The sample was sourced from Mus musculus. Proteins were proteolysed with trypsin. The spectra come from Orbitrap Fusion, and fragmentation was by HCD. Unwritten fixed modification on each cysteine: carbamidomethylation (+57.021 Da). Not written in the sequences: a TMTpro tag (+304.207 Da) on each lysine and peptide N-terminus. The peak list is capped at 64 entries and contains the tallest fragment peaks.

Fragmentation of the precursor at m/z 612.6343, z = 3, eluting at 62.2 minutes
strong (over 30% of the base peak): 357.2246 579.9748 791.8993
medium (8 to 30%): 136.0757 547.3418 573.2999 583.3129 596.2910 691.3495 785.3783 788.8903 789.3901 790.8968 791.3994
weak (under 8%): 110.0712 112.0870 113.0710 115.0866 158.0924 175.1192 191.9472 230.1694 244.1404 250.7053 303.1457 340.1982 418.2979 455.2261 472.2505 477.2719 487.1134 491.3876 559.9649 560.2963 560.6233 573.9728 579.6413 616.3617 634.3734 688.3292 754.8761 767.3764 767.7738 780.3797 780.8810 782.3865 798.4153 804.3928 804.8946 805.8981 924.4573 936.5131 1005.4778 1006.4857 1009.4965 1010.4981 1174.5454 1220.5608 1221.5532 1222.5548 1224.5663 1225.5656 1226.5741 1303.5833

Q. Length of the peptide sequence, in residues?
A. It contains 12 residues.

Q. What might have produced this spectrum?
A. LESYRPDTDLS(+79.97)R
P(correct): 99%
Other candidates: -

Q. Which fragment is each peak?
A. 175.12 y1, 418.30 b1, 547.34 b2, 634.37 b3, 477.27 b5^2, 583.31 b7^2, 691.35 b9^2, 158.09 y1-NH3, 244.14 y2-H3PO4, 357.22 y3-H3PO4, 472.25 y4-H3PO4, 573.30 y5-H3PO4, 688.33 y6-H3PO4, 785.38 y7-H3PO4, 596.29 y10-H3PO4^2, 616.36 b3-H2O, 936.51 b5-NH3, 579.97 p-H3PO4^3, 112.09 imm(R-NH3), 136.08 imm(Y)

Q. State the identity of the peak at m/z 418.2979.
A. Peak at m/z 418.2979, assigned b1: the first residue (L), charge 1+.

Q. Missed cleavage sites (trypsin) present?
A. No, none.